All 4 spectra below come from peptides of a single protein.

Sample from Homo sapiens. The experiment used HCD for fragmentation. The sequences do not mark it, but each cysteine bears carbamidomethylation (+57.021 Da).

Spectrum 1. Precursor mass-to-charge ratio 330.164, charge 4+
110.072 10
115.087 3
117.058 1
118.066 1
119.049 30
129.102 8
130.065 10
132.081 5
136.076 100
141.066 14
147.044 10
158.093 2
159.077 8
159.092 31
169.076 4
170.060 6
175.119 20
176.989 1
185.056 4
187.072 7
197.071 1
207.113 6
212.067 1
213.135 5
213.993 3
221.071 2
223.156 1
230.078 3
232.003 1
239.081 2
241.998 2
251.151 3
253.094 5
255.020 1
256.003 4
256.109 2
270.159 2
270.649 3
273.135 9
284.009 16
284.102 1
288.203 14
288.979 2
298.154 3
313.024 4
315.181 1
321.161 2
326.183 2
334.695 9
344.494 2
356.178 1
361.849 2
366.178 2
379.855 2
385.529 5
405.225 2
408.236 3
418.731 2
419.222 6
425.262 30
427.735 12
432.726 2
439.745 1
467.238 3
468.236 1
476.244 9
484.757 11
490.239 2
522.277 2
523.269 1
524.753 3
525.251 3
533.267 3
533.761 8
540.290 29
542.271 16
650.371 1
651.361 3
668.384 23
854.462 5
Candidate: YADNWKDHLR (99%)
Marked peaks: imm(H) at 110.072, imm(Y) at 136.076, y1-NH3 at 158.093, int(AD-CO) at 159.077, imm(W) at 159.092, y1 at 175.119, int(AD) at 187.072, a2 at 207.113, y3(2+) at 213.135, int(HL-CO) at 223.156, int(DN) at 230.078, int(HL) at 251.151, int(DH) at 253.094, y4(2+) at 270.649, y2 at 288.203, int(WK) at 315.181, y5-NH3(2+) at 326.183, y5(2+) at 334.695, y8(3+) at 361.849, int(DHL) at 366.178, y9(3+) at 385.529, y3-NH3 at 408.236, y6-H2O(2+) at 418.731, y6-NH3(2+) at 419.222, y3 at 425.262, y6(2+) at 427.735, y7-NH3(2+) at 476.244, y7(2+) at 484.757, y4-H2O at 522.277, y8-H2O(2+) at 533.267, y8-NH3(2+) at 533.761, y4 at 540.290, y8(2+) at 542.271, y5-H2O at 650.371, y5-NH3 at 651.361, y5 at 668.384, y6 at 854.462

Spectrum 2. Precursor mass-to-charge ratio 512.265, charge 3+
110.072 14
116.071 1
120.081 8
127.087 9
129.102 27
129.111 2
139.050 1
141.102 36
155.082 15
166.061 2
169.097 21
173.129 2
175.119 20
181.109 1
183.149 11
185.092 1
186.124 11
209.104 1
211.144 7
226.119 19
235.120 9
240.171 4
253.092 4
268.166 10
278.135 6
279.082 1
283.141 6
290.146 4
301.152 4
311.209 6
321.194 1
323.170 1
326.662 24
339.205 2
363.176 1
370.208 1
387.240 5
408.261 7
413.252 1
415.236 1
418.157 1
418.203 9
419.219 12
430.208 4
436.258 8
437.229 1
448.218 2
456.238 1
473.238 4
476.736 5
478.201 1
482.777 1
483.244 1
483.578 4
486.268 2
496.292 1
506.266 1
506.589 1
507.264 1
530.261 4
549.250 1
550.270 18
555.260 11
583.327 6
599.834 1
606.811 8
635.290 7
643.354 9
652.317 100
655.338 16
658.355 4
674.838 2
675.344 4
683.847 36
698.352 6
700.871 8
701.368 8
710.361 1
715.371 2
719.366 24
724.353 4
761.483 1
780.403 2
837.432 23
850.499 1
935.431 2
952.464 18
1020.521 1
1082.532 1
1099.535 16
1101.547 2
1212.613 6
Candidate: PAGPLFN[Deamidated]GKPHQDR (99%)
Marked peaks: imm(H) at 110.072, imm(F) at 120.081, int(GP-CO) at 127.087, a2 at 141.102, int(GP) at 155.082, b2 at 169.097, y1 at 175.119, int(PL-CO) at 183.149, int(GK) at 186.124, int(PL) at 211.144, b3 at 226.119, int(PH) at 235.120, int(GPL) at 268.166, y4(2+) at 278.135, y2 at 290.146, int(N[Deamidated]GK) at 301.152, b4 at 323.170, y5(2+) at 326.662, int(AGPL) at 339.205, int(PHQ) at 363.176, a5 at 408.261, int(GPLF) at 415.236, y3 at 418.203, y7(2+) at 419.219, b5 at 436.258, y11(3+) at 437.229, int(FN[Deamidated]GK) at 448.218, y12(3+) at 456.238, int(PLFN[Deamidated]) at 473.238, y8(2+) at 476.736, p-H2O(3+) at 506.266, p-NH3(3+) at 506.589, int(PLFN[Deamidated]G) at 530.261, y9(2+) at 550.270, y4 at 555.260, b6 at 583.327, y10(2+) at 606.811, y5-NH3 at 635.290, y5 at 652.317, y11(2+) at 655.338, int(PLFN[Deamidated]GK) at 658.355, y12-H2O(2+) at 674.838, y12(2+) at 683.847, b7 at 698.352, y13-H2O(2+) at 710.361, y13(2+) at 719.366, y6 at 780.403, y7 at 837.432, y8-NH3 at 935.431, y8 at 952.464, y9 at 1099.535, y10 at 1212.613

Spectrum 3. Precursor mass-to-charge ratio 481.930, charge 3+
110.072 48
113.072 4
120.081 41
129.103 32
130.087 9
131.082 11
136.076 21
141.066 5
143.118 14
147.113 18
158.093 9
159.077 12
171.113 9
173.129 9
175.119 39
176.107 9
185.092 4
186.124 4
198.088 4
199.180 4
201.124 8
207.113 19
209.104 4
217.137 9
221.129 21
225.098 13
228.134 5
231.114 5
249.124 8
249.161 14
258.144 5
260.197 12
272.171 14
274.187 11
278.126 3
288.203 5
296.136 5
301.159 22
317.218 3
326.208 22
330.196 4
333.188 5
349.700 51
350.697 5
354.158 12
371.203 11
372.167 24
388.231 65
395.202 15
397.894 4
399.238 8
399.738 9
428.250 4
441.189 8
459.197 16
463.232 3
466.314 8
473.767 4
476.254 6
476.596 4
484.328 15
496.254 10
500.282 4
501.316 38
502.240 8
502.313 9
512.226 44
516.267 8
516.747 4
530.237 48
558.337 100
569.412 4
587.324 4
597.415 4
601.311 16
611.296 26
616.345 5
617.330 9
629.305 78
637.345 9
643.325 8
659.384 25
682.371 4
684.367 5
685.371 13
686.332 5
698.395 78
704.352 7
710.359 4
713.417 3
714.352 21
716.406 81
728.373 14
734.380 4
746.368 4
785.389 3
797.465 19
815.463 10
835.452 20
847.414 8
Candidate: SFHSAVVGTGLNVR (99%)
Marked peaks: imm(H) at 110.072, imm(F) at 120.081, int(SA-CO) at 131.082, int(SA-H2O) at 141.066, int(AV-CO) at 143.118, y1-NH3 at 158.093, int(SA) at 159.077, int(AV) at 171.113, y1 at 175.119, a2 at 207.113, int(HS) at 225.098, int(LN) at 228.134, int(SAV) at 258.144, y2 at 274.187, int(HSA-H2O) at 278.126, int(HSA) at 296.136, y6(2+) at 330.196, y7-H2O(2+) at 349.700, b3-H2O at 354.158, y3-NH3 at 371.203, b3 at 372.167, y3 at 388.231, int(HSAV) at 395.202, y8-H2O(2+) at 399.238, b4-H2O at 441.189, b4 at 459.197, b10-H2O(2+) at 463.232, p-NH3(3+) at 476.254, y4 at 501.316, a5 at 502.240, b5-H2O at 512.226, b5 at 530.237, y5 at 558.337, a6 at 601.311, b6-H2O at 611.296, b6 at 629.305, y6 at 659.384, y7-H2O at 698.395, b7-H2O at 710.359, y7 at 716.406, b7 at 728.373, b8 at 785.389, y8-H2O at 797.465

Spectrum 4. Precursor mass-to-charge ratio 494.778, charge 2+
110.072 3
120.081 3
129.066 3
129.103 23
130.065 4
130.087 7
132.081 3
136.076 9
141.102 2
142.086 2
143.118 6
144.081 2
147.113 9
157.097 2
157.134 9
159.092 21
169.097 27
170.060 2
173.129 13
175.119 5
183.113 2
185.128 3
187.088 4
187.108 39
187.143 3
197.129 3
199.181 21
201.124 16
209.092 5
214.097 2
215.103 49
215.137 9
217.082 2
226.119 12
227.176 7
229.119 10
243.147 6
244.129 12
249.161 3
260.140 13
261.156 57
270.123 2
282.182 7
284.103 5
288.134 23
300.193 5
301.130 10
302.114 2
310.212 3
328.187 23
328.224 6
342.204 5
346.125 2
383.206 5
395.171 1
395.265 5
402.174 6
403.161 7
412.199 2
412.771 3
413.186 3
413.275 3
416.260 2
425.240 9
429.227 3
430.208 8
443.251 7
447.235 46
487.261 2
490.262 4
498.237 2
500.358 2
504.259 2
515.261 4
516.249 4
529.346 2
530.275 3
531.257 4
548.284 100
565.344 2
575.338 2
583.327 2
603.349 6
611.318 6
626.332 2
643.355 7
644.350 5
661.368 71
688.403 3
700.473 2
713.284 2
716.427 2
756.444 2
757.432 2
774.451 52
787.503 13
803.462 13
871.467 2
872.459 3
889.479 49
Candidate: VDIITWNK (99%)
Marked peaks: y1-H2O at 129.103, y1-NH3 at 130.087, y1 at 147.113, imm(W) at 159.092, a2 at 187.108, int(II-CO) at 199.181, int(DI-CO) at 201.124, b2 at 215.103, int(II) at 227.176, int(DI) at 229.119, y2-H2O at 243.147, y2-NH3 at 244.129, int(TW-CO) at 260.140, y2 at 261.156, int(TW-H2O) at 270.123, int(TW) at 288.134, a3 at 300.193, int(WN) at 301.130, int(IIT-H2O) at 310.212, b3 at 328.187, int(IIT) at 328.224, int(DII) at 342.204, y3-H2O at 429.227, y3-NH3 at 430.208, int(DIIT) at 443.251, y3 at 447.235, int(ITWN) at 515.261, y4-H2O at 530.275, y4-NH3 at 531.257, y4 at 548.284, y5-H2O at 643.355, y5 at 661.368, y6-H2O at 756.444, y6-NH3 at 757.432, y6 at 774.451, y7-H2O at 871.467, y7-NH3 at 872.459, y7 at 889.479

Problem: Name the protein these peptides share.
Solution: Lipase member H (LIPH, Q8WWY8).

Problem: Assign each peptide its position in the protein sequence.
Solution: SFHSAVVGTGLNVR (29-42), PAGPLFNGKPHQDR (179-192), YADNWKDHLR (298-307), VDIITWNK (333-340).

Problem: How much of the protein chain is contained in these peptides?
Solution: The protein has 451 residues and they cover 46 of them (10%).